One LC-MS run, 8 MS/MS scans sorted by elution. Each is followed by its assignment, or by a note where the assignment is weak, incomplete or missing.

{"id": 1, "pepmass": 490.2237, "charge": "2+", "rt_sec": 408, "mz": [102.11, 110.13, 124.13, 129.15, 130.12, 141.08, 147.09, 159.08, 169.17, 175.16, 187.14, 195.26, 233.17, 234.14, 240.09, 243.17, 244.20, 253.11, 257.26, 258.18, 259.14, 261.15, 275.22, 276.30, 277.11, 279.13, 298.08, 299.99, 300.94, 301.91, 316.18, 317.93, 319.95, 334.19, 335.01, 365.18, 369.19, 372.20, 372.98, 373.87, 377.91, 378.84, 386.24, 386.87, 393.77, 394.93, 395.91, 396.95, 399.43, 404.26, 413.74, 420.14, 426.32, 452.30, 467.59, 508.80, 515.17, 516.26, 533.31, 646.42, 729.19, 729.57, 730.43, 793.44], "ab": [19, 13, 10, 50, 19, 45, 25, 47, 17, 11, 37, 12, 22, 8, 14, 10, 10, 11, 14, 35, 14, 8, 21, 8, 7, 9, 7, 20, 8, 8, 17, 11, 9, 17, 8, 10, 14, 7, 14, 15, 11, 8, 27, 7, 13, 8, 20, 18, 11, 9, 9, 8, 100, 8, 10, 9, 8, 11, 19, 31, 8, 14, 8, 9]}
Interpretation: GEM(ox)LEEQK
P(correct): 98%
Precursor mass error: +0.0 ppm | Explained intensity: 38% | Bond coverage: 6 of 7 | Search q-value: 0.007 | Measured neutral mass: 978.433 Da | Order taken from the database: G1-E2
Peak identities:
129.15  y(1)-H2O+
147.09  y(1)+
159.08  a(2)+
169.17  b(2)-H2O+
187.14  b(2)+
257.26  y(2)-H2O+
258.18  y(2)-NH3+ or y(4)-H2O++
275.22  y(2)+
316.18  b(3)-H2O+
334.19  b(3)+
386.24  y(3)-H2O+
404.26  y(3)+
515.17  y(4)-H2O+
516.26  y(4)-NH3+
533.31  y(4)+
646.42  y(5)+
793.44  y(6)+

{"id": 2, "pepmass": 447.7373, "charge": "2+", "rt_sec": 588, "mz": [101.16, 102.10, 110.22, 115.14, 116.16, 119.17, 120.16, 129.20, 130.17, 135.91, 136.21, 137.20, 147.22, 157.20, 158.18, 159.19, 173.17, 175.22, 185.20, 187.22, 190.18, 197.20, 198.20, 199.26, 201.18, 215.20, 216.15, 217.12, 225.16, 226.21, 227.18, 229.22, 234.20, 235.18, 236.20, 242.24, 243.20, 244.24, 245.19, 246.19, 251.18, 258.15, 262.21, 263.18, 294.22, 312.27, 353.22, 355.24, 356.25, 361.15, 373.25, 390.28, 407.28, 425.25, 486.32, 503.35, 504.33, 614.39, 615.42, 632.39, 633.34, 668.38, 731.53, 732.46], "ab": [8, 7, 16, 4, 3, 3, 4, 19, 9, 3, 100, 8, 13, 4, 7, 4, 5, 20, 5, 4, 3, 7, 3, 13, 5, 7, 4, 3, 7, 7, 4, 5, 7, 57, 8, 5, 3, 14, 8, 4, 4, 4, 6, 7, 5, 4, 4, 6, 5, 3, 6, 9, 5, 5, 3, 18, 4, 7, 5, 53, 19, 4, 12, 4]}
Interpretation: YVEIQSR
P(correct): 98%
Precursor mass error: -0.7 ppm | Explained intensity: 37% | Bond coverage: 6 of 6 | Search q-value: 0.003 | Measured neutral mass: 893.460 Da | Order taken from the database: none
Peak identities:
157.20  y(1)-H2O+
158.18  y(1)-NH3+
175.22  y(1)+
235.18  a(2)+
244.24  y(2)-H2O+
262.21  y(2)+
263.18  b(2)+
373.25  y(3)-NH3+
390.28  y(3)+
486.32  y(4)-NH3+
503.35  y(4)+
504.33  y(4)+ 13C
614.39  y(5)-H2O+
632.39  y(5)+
731.53  y(6)+
732.46  y(6)+ 13C

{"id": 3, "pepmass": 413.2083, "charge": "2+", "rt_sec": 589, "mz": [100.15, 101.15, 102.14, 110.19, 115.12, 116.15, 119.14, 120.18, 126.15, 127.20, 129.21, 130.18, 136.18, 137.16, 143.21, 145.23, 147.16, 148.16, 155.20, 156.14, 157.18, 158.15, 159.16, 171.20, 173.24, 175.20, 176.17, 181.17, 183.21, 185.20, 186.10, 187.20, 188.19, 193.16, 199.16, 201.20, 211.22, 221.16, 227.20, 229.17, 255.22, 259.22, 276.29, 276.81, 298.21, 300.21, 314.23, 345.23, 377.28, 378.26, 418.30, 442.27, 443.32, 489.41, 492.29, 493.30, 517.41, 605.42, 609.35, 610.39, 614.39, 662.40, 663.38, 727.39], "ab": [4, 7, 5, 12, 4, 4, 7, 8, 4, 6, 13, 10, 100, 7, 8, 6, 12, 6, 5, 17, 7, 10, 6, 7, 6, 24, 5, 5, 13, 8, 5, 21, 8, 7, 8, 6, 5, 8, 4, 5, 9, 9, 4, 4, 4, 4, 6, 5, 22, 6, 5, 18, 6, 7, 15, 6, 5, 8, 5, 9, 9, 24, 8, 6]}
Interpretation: YGIDTTR
P(correct): 98%
Precursor mass error: -0.9 ppm | Explained intensity: 24% | Bond coverage: 6 of 6 | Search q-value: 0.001 | Measured neutral mass: 824.402 Da | Order taken from the database: none
Peak identities:
158.15  y(1)-NH3+
175.20  y(1)+
193.16  a(2)+
221.16  b(2)+
259.22  y(2)-NH3+
276.29  y(2)+
377.28  y(3)+
378.26  y(3)+ 13C
492.29  y(4)+
493.30  y(4)+ 13C
605.42  y(5)+
662.40  y(6)+
663.38  y(6)+ 13C

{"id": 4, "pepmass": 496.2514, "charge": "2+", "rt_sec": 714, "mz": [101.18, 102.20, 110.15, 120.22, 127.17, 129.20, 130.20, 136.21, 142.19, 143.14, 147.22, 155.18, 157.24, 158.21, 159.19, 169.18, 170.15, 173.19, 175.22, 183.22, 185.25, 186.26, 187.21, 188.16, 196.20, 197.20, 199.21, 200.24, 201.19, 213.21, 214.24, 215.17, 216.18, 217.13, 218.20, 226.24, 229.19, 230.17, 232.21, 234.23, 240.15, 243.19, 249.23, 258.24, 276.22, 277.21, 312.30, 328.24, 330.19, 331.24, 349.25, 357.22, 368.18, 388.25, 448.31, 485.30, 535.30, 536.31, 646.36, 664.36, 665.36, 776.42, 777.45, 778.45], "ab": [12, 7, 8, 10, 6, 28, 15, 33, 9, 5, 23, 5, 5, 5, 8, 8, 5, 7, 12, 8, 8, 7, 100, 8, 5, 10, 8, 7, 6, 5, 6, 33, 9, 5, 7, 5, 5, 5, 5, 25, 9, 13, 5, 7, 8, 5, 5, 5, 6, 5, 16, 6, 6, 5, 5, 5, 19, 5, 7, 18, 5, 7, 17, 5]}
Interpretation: DVIESVDSK
P(correct): 99%
Precursor mass error: +1.3 ppm | Explained intensity: 47% | Bond coverage: 7 of 8 | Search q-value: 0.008 | Measured neutral mass: 990.488 Da | Order taken from the database: D1-V2
Peak identities:
129.20  y(1)-H2O+
147.22  y(1)+
187.21  a(2)+
197.20  b(2)-H2O+
215.17  b(2)+
234.23  y(2)+
328.24  b(3)+
349.25  y(3)+
448.31  y(4)+
535.30  y(5)+
536.31  y(5)+ 13C
646.36  y(6)-H2O+
664.36  y(6)+
665.36  y(6)+ 13C
777.45  y(7)+
778.45  y(7)+ 13C

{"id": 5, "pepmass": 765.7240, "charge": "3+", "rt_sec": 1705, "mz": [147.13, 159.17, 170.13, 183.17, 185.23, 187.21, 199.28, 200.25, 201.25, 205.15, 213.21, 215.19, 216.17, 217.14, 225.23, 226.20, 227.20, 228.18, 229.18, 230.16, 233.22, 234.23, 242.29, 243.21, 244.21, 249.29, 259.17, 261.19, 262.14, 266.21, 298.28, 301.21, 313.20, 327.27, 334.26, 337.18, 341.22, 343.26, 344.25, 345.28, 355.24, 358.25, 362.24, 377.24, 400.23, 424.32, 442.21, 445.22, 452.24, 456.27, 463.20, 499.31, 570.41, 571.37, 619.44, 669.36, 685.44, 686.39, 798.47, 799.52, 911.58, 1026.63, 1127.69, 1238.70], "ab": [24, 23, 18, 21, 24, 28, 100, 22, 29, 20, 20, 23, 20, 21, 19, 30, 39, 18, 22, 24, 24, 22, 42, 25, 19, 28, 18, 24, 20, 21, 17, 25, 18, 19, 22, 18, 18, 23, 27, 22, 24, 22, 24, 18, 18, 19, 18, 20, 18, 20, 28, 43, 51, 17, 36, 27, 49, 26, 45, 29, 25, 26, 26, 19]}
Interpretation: not identified
Measured neutral mass: 2294.150 Da

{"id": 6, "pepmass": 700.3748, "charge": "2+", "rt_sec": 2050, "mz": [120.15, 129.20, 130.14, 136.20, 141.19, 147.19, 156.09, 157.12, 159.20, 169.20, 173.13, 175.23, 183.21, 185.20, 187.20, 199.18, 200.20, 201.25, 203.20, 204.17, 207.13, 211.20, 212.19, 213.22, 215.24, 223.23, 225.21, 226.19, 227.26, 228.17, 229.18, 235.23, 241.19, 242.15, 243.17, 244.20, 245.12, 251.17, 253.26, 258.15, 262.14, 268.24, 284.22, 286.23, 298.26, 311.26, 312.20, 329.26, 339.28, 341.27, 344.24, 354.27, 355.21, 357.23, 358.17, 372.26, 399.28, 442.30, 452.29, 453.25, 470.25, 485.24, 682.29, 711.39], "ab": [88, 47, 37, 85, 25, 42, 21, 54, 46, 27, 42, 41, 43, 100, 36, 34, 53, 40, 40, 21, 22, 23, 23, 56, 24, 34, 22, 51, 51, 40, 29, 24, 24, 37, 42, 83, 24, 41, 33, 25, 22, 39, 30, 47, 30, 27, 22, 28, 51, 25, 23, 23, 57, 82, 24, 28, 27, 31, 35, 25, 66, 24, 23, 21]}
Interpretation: LATALLQDQENIA
P(correct): 80%
Measured neutral mass: 1398.735 Da
Peak identities:
157.12  a(2)+
185.20  b(2)+
203.20  y(2)+
258.15  a(3)+
268.24  b(3)-H2O+
286.23  b(3)+
329.26  a(4)+
339.28  b(4)-H2O+
357.23  b(4)+
358.17  b(4)+ 13C
452.29  b(5)-H2O+
470.25  b(5)+
711.39  b(7)+

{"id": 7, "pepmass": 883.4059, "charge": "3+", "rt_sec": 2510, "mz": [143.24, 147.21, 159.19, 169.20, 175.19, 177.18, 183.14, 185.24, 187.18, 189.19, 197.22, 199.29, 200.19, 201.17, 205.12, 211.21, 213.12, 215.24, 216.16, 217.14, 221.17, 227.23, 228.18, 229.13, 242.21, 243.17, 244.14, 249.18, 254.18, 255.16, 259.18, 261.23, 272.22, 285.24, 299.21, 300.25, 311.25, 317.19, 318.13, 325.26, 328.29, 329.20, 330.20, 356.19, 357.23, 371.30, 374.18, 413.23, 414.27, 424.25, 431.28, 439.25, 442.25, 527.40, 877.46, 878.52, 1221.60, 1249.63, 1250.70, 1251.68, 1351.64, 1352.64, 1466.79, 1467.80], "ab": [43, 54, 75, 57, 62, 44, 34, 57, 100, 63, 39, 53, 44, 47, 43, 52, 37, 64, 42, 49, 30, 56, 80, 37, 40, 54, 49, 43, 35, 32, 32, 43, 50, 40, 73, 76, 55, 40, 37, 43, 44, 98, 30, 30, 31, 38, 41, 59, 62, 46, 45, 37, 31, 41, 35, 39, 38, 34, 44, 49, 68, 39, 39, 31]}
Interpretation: not identified
Measured neutral mass: 2647.196 Da

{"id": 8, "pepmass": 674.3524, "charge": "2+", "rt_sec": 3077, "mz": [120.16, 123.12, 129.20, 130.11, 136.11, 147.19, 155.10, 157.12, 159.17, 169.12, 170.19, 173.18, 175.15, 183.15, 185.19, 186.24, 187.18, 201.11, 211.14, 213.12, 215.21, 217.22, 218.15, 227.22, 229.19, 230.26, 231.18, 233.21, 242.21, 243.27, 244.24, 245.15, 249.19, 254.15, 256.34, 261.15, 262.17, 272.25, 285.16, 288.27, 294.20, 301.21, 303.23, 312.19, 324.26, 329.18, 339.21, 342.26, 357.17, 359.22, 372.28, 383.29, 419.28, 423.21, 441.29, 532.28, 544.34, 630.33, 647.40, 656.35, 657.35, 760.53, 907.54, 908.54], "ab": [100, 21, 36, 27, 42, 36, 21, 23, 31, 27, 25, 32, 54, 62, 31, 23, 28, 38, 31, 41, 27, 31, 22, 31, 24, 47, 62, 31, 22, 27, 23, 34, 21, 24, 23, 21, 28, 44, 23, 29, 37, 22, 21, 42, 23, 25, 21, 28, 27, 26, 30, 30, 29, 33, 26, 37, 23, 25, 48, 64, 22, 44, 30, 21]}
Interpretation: (pyro)-QVTEFLDLMLR
P(correct): 99%
Precursor mass error: -0.1 ppm | Explained intensity: 34% | Bond coverage: 9 of 10 | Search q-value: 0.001 | Measured neutral mass: 1346.690 Da | Order taken from the database: Q1-V2
Peak identities:
120.16  imm(F)
157.12  y(1)-H2O+
175.15  y(1)+
183.15  a(2)+
211.14  b(2)+
288.27  y(2)+
294.20  b(3)-H2O+
312.19  b(3)+
324.26  y(5)++
419.28  y(3)+
423.21  b(4)-H2O+
441.29  b(4)+
532.28  y(4)+
630.33  y(5)-NH3+
647.40  y(5)+
760.53  y(6)+
907.54  y(7)+
908.54  y(7)+ 13C

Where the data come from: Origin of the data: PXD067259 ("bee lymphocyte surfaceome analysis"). Species of origin: Apis mellifera. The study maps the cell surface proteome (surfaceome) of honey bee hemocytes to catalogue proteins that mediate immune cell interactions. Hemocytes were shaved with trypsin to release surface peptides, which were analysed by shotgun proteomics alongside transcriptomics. Conditions of this sample: material: hemocytes; extract: cell-surface tryptic shaving peptides. Proteins were cut into peptides with trypsin. Instrument and fragmentation method: Orbitrap Exploris 240, HCD. The fragment scans are low resolution (about ±0.5 m/z).